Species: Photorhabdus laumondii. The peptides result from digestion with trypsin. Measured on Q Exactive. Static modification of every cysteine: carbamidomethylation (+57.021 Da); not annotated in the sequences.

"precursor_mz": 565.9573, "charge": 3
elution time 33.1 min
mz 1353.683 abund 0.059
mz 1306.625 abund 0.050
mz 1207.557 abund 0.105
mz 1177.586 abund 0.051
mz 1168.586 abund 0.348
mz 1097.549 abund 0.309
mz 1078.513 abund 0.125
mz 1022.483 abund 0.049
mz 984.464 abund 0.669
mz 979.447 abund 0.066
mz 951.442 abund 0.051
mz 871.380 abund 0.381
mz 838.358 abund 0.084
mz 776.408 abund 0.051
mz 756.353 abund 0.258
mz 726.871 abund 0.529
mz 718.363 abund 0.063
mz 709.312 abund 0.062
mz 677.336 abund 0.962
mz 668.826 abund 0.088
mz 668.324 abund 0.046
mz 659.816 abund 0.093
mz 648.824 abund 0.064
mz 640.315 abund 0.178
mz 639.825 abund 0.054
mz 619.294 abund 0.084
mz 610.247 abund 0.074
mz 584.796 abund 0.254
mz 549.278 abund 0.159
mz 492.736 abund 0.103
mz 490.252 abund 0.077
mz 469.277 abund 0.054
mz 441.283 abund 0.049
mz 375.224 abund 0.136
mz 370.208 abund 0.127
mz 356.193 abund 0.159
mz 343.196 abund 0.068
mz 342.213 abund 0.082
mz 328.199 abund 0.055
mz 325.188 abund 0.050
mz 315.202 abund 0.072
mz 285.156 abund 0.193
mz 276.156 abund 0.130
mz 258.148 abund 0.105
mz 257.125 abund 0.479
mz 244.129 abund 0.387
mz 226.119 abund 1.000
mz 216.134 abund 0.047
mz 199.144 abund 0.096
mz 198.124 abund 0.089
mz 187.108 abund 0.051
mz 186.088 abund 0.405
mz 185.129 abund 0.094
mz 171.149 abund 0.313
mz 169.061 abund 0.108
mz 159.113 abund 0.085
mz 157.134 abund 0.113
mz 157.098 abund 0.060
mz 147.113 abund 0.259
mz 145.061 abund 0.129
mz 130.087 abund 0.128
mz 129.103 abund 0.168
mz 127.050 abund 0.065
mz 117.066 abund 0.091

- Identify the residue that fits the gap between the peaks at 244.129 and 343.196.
  The spacing of 99.067 matches valine (V), whose residue mass is 99.068.

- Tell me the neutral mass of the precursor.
  The calculation (m/z − 1.00728) × 3 returns 1694.850 Da.

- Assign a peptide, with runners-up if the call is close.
  #1 GSVVGQAILDHEDVEK: very high, 99%

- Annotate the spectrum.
  b3-H2O at 226.119 | y12²⁺ at 677.336 | y8 at 984.464 | y13²⁺ at 726.871 | internal-GQA at 257.125 | internal-GQ at 186.088 | b3 at 244.129 | y7 at 871.380 | y10 at 1168.586 | internal-VV-CO at 171.149 | y9 at 1097.549 | y1 at 147.113 | y6 at 756.353 | y10²⁺ at 584.796 | internal-VGQ at 285.156 | y11-NH3²⁺ at 640.315 | y1-H2O at 129.103 | internal-VGQA at 356.193 | y9²⁺ at 549.278 | y3 at 375.224 | y2 at 276.156 | b2 at 145.061 | y1-NH3 at 130.087 | internal-GQAI at 370.208 | internal-AI-CO at 157.134 | y2-H2O at 258.148 | y8²⁺ at 492.736 | internal-VV at 199.144 | internal-AI at 185.129 | a2 at 117.066 | y12-NH3²⁺ at 668.826 | internal-SV-CO at 159.113 | y5 at 619.294 | y4 at 490.252 | a4 at 315.202 | b4 at 343.196 | b2-H2O at 127.050 | y11²⁺ at 648.824 | y13-NH3²⁺ at 718.363 | internal-VG at 157.098 | y11-H2O²⁺ at 639.825 | internal-SV at 187.108 | y14²⁺ at 776.408 | b4-H2O at 325.188 | a3 at 216.134

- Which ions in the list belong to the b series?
  b2, b3 and b4.

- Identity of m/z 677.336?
  The ion y12²⁺ gives the peak at m/z 677.336; it corresponds to the last 12 residues (GQAILDHEDVEK), charge 2+.